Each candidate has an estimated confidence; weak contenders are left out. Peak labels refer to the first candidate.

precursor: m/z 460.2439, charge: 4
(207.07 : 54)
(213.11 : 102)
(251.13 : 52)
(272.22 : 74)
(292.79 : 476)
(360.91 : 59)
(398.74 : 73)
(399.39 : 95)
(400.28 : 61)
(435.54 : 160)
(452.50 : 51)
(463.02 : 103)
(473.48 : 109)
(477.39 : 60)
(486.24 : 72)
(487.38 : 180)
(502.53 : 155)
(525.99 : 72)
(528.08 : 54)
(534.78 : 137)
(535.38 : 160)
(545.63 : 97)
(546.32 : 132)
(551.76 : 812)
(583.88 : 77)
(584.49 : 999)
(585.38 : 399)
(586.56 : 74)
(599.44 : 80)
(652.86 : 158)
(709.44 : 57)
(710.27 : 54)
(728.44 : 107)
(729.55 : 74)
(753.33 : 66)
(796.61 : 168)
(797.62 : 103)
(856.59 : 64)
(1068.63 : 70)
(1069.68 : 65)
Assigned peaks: 272.22 -> y2, 292.79 -> y5++, 398.74 -> y7++, 435.54 -> y11+++, 463.02 -> y8++, 473.48 -> y12+++, 487.38 -> y4, 502.53 -> y13+++, 535.38 -> b5, 545.63 -> y14-H2O+++, 551.76 -> y14+++, 583.88 -> y10++, 584.49 -> y5, 585.38 -> y5 isotope, 709.44 -> y12++, 753.33 -> y13++, 796.61 -> y7, 797.62 -> y7 isotope
Sequence: SVFSNHLEKPDPSKPR
Confidence: 99%
Bonds covered: 10 of 15; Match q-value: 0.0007; Cleavage: one end was not made by the enzyme; Residues the ladder does not order: S1-V2, L7-E8, P10-D11, S13-K14, P15-R16

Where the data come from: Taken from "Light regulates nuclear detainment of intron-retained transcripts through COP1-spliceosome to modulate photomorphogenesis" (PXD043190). The sample derives from Arabidopsis thaliana. Immunoprecipitation of tagged DCS proteins, on-bead Lys-C/trypsin digestion, StageTip cleanup; Easy-nLC 1200 with a 35 cm C18 column, 75 min gradient; Orbitrap Eclipse DDA with HCD fragmentation and ion-trap MS2. Experimental condition: genotype: DCS4 overexpression (Flag tag); treatment: immunoprecipitation bait DCS4 (Flag tag). Protein cleavage by trypsin. Fragmentation by HCD. MS2 resolution: low (0.5 m/z tolerance).